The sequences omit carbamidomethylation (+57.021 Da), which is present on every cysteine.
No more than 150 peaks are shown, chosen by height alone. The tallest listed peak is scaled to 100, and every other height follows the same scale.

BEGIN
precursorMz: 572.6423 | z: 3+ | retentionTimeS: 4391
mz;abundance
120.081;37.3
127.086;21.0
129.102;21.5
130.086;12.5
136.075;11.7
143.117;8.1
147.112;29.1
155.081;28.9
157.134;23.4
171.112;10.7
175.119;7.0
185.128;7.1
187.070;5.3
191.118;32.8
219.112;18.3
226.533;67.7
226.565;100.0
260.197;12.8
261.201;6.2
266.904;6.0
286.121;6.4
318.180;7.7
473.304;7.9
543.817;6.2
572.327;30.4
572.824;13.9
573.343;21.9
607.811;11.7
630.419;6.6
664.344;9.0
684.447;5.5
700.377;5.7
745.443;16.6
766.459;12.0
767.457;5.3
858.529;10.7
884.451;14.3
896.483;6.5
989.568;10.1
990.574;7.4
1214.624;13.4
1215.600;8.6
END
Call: AFVAIGDFEGHVGLGVK
Confidence: 90%
Other possibilities: none
Modifications: none | Elemental formula: C80H122N20O22 | Calculated mass: 1714.9043 Da | Mass error: +0.5 ppm | Bonds covered: 7 of 16
Ions assigned: 147.112 y1; 473.304 y5; 766.459 y8; 1214.624 y12; 607.811 y12++; 664.344 y13++; 219.112 b2; 318.180 b3; 129.102 y1-H2O; 130.086 y1-NH3; 191.118 a2; 120.081 imm. F; 767.457 y8 iso1

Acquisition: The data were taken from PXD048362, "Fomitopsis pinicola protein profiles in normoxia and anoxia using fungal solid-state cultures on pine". The specimen is from Fomitopsis pinicola. Enzyme: trypsin. MS used: Orbitrap Exploris 480.